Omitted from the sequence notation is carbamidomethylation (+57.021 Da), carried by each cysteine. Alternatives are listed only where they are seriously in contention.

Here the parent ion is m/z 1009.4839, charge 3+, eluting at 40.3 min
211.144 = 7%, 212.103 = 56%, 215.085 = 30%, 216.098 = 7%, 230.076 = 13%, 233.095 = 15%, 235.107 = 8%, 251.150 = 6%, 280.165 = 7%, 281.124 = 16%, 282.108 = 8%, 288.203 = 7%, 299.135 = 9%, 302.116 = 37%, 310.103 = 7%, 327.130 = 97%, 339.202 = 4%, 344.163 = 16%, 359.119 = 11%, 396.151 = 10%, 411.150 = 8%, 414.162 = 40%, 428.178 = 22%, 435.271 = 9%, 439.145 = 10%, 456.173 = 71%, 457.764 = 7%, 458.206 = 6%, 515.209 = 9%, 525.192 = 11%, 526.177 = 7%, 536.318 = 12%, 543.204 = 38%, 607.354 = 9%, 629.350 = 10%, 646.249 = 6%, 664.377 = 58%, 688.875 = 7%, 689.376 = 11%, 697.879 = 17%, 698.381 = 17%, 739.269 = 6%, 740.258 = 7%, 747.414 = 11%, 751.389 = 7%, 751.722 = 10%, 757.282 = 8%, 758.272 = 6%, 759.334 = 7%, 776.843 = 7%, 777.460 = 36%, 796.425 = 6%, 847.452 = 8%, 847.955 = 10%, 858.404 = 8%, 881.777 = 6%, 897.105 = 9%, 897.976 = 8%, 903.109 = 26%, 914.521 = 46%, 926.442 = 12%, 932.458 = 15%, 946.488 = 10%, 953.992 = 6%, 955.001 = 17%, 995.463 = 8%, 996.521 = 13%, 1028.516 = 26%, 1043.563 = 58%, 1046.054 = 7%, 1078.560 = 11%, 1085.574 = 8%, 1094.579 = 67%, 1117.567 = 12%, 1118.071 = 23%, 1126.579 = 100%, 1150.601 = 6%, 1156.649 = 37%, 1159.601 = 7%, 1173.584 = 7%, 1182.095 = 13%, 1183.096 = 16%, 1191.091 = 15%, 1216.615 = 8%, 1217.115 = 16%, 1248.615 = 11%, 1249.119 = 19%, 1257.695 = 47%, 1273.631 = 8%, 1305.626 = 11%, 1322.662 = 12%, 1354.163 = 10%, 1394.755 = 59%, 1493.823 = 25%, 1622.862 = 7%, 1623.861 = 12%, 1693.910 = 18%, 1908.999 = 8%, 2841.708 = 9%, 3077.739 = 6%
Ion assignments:
1126.579 → y20++
327.130 → internal PND
456.173 → internal PNDE
1094.579 → y20-CH4SO++
1394.755 → y12+
664.377 → y6+
1043.563 → y9+
212.103 → internal PN
1257.695 → y11+
914.521 → y8+
414.162 → internal SPND
302.116 → b3-H2O+
1156.649 → y10+
777.460 → y7+
215.085 → b2-H2O+
1028.516 → y18++
903.109 → y24+++
1493.823 → y13+
1118.071 → y20-NH3++
1249.119 → y22++ isotope
1693.910 → y15+
955.001 → y17++
698.381 → y12++ isotope
697.879 → y12++
1217.115 → y22-CH4SO++ isotope
281.124 → internal SPN-H2O
344.163 → internal PVM[+15.9949]
233.095 → b2+
1191.091 → y21++
1182.095 → y21-H2O++
996.521 → y18-CH4SO++
230.076 → internal ND
1117.567 → y20-H2O++
1623.861 → y14+ isotope
536.318 → y4+
747.414 → y13++
1248.615 → y22++
689.376 → y12-H2O++ isotope
359.119 → internal NDE
1305.626 → y23++
1354.163 → y24++
629.350 → y11++
946.488 → y17-NH3++
847.955 → y15++ isotope
607.354 → y5+
435.271 → y3+
299.135 → internal SPN
1273.631 → y23-CH4SO++
1216.615 → y22-CH4SO++
757.282 → b7-H2O+
897.976 → y16++
847.452 → y15++
1908.999 → y17+
688.875 → y12-H2O++
288.203 → y2+
457.764 → y8++
1622.862 → y14+
216.098 → internal NT
758.272 → b7-NH3+
646.249 → b6+
251.150 → internal HL
458.206 → internal PVM[+15.9949]N
Sequences that fit:
#1 MTSPNDEPVM[+15.9949]NTAEVHTIEHLGATFLR (0.99)
Modifications: oxidation on M10
Calculated monoisotopic mass: 3025.4274 Da
Matched intensity: 80%
Residues the ladder does not order: M1-T2, P8-V9, L26-R27

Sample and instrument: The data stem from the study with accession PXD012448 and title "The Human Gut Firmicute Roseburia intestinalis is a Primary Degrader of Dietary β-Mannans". Species of origin: Roseburia intestinalis L1-82. The sample: strain: L1-82; genome: PRJNA30005; medium: YCFA with 0.5% glucose; time: mid-exponential phase. The sample was digested using trypsin. Data were collected with HCD fragmentation on Q Exactive.